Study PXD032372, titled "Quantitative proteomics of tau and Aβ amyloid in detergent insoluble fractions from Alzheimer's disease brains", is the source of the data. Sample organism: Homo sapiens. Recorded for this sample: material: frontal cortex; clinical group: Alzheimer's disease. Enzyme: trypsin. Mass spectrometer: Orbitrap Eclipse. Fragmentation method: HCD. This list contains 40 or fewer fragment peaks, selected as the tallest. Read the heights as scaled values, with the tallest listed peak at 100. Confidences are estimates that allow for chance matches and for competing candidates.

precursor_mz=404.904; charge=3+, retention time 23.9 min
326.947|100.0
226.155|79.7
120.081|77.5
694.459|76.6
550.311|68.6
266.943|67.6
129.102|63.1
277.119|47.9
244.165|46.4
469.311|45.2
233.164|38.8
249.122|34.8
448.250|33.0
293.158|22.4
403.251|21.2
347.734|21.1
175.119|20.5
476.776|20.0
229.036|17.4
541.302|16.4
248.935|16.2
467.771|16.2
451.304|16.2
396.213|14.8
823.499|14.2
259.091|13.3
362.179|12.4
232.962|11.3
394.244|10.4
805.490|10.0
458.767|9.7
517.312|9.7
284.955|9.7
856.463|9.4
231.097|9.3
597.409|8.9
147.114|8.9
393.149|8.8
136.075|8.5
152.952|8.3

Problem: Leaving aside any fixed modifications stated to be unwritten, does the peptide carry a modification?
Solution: No reportable modification.

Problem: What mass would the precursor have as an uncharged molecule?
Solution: Neutral mass: 1211.690 Da; formula: (m/z − 1.00728) × 3.

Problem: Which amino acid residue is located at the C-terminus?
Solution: Lysine, K.

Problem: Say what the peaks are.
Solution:
m/z 120.081: imm(F)
m/z 129.102: y1-H2O
m/z 147.114: y1
m/z 226.155: y2-H2O
m/z 231.097: int(EE-CO)
m/z 233.164: a2
m/z 244.165: y2
m/z 249.122: int(FE-CO)
m/z 259.091: int(EE)
m/z 277.119: int(FE)
m/z 347.734: y6++
m/z 403.251: y7-H2O++
m/z 451.304: y4-H2O
m/z 467.771: y8-H2O++
m/z 469.311: y4
m/z 476.776: y8++
m/z 541.302: y9-H2O++
m/z 550.311: y9++
m/z 597.409: y5
m/z 694.459: y6
m/z 805.490: y7-H2O
m/z 823.499: y7

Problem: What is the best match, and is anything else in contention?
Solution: LFEEPKPKPK, 0.99

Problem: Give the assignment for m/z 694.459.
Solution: It is y6 at m/z 694.459: the last 6 residues (PKPKPK), charge 1+.

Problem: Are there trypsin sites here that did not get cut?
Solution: It has none.

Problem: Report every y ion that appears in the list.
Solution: y1, y2, y4, y5, y6, y7, y8 and y9.